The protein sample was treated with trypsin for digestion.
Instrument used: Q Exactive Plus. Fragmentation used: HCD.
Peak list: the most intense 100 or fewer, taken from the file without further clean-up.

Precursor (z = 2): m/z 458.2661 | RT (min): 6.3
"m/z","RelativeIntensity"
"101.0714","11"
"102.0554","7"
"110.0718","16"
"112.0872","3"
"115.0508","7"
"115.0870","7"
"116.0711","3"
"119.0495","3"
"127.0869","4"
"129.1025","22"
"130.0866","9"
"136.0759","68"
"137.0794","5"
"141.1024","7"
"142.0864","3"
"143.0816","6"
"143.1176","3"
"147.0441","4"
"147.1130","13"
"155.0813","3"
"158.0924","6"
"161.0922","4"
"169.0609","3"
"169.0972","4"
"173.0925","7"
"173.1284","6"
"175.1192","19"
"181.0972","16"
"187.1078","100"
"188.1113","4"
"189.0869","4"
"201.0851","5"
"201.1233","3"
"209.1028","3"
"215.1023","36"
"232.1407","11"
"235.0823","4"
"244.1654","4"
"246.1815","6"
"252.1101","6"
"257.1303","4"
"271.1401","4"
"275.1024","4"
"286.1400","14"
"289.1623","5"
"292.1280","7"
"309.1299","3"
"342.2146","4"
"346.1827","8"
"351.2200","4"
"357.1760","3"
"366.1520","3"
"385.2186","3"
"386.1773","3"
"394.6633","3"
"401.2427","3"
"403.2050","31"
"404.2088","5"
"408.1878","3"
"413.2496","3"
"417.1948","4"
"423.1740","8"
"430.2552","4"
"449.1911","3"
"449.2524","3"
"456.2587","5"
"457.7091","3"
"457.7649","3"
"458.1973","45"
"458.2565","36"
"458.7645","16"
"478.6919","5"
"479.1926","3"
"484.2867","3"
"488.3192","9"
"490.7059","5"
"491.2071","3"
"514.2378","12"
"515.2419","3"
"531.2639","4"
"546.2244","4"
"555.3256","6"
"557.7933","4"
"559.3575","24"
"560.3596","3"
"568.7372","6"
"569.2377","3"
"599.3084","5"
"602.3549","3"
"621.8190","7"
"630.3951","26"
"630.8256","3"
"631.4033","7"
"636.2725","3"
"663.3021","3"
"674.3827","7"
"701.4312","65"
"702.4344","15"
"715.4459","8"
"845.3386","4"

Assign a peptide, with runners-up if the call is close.
DVAAAK(+114.04)VK
Confidence in the match: 0.99

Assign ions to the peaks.
147.1130 -> y1; 246.1815 -> y2; 488.3192 -> y3; 559.3575 -> y4; 630.3951 -> y5; 701.4312 -> y6; 351.2200 -> y6(2+); 215.1023 -> b2; 286.1400 -> b3; 357.1760 -> b4; 385.2186 -> b7(2+); 129.1025 -> y1-H2O; 130.0866 -> y1-NH3; 187.1078 -> a2; 413.2496 -> int(AK(+114.04)V); 456.2587 -> int(AAAK(+114.04)); 484.2867 -> int(AAK(+114.04)V); 188.1113 -> a2 13C; 560.3596 -> y4 13C; 631.4033 -> y5 13C; 702.4344 -> y6 13C

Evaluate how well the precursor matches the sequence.
The m/z should be 458.2665 in theory, so the error is -1.0 ppm.